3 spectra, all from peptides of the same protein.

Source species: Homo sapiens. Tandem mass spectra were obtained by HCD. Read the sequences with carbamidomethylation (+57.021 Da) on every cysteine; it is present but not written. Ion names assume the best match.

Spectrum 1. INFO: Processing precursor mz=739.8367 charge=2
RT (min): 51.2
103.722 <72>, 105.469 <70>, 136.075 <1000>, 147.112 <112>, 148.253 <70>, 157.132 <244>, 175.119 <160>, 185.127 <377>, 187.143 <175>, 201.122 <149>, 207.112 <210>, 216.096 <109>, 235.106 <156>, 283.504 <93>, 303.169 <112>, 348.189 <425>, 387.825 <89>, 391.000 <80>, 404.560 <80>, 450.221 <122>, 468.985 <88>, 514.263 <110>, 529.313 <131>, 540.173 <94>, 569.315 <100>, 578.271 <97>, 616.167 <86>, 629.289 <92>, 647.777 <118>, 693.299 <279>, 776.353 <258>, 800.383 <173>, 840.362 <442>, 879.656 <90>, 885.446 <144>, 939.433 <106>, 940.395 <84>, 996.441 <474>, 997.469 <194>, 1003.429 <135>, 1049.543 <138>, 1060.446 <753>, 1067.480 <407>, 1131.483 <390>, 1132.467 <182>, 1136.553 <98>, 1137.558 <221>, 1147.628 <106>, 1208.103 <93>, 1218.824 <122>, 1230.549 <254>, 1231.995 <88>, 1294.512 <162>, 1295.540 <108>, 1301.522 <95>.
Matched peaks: 136.075 imm Y | 157.132 a2 | 175.119 y1 | 185.127 b2 | 207.112 int(AY-CO) | 235.106 int(AY) | 348.189 b3 | 578.271 y4 | 647.777 y10++ | 693.299 y5 | 840.362 y6 | 939.433 y7-CH4SO | 1003.429 y7 | 1060.446 y8 | 1067.480 y9-CH4SO | 1131.483 y9 | 1230.549 y10-CH4SO
Ranking:
1. IAYAGYFDQQM(+15.99)R	high, 99%

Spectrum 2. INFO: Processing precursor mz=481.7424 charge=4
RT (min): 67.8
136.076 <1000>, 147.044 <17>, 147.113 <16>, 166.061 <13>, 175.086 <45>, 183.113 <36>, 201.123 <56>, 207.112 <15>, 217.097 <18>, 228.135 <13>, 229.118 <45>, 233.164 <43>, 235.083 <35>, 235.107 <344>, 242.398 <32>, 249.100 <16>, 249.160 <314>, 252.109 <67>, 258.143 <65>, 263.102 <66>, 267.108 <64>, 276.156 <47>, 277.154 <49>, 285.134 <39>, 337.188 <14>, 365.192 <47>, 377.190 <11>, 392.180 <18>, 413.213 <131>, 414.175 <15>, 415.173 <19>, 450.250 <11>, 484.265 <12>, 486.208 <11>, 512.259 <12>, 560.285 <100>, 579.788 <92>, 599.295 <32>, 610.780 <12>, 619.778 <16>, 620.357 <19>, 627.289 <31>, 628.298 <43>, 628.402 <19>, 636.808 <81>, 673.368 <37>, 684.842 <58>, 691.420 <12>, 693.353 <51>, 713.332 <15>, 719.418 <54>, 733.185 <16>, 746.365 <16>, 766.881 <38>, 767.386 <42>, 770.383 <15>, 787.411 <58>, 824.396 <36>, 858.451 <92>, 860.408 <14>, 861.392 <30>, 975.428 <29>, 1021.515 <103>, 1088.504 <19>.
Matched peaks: 136.076 imm Y | 147.113 y1 | 201.123 int(LD-CO) | 207.112 y3++ | 228.135 int(IN) | 229.118 int(LD) | 235.107 int(YA) | 249.100 int(HE-H2O) | 249.160 a2 | 252.109 int(NH) | 258.143 y2-H2O | 263.102 int(DF) | 267.108 int(HE) | 276.156 y2 | 277.154 b2 | 285.134 int(FH) | 337.188 y5++ | 365.192 int(INH) | 392.180 b3 | 413.213 y3 | 414.175 int(FHE) | 415.173 int(NHY) | 486.208 int(NHYA) | 512.259 int(FINH) | 560.285 y4 | 579.788 y9++ | 628.298 y10-NH3++ | 636.808 y10++ | 673.368 y5 | 684.842 y11-NH3++ | 693.353 y11++ | 766.881 y12++ | 767.386 y12++ 13C | 770.383 y6-NH3 | 787.411 y6 | 824.396 y13++ | 858.451 y7 | 1021.515 y8
Ranking:
1. YLDFINHYANLFHEK	high, 99%

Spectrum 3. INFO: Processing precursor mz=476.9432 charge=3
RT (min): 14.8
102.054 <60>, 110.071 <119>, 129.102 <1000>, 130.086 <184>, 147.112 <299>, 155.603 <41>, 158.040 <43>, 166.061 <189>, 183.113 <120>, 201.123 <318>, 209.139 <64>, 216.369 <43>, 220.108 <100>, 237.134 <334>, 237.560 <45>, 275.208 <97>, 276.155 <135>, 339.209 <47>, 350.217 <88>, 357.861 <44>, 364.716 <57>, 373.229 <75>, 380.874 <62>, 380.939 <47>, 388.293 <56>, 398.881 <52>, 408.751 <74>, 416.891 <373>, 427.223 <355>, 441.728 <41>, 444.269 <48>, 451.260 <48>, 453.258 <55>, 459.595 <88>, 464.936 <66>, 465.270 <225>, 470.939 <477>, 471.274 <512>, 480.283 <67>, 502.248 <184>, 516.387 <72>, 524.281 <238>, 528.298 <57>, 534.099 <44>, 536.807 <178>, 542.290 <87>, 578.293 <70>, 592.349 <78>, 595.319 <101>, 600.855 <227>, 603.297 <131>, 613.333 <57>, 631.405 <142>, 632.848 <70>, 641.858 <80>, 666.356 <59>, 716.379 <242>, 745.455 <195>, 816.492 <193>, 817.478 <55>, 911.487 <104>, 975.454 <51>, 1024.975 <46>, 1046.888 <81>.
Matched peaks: 102.054 a1 | 129.102 y1-H2O | 130.086 y1-NH3 | 147.112 y1 | 201.123 a2 | 275.208 y2 | 339.209 b3-H2O | 364.716 y6-NH3++ | 373.229 y6++ | 388.293 y3 | 408.751 y7++ | 444.269 y8++ | 470.939 parent-H2O+++ | 471.274 parent-NH3+++ | 516.387 y4 | 524.281 b5-H2O | 528.298 y10-NH3++ | 536.807 y10++ | 542.290 b5 | 592.349 y11-NH3++ | 595.319 b6-H2O | 600.855 y11++ | 613.333 b6 | 631.405 y5 | 632.848 b12-H2O++ | 641.858 b12++ | 666.356 b7-H2O | 745.455 y6 | 816.492 y7
Ranking:
1. EVKNAAANDKLKK	high, 99%

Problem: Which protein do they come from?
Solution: Cytoplasmic dynein 1 heavy chain 1 (DYNC1H1, Q14204).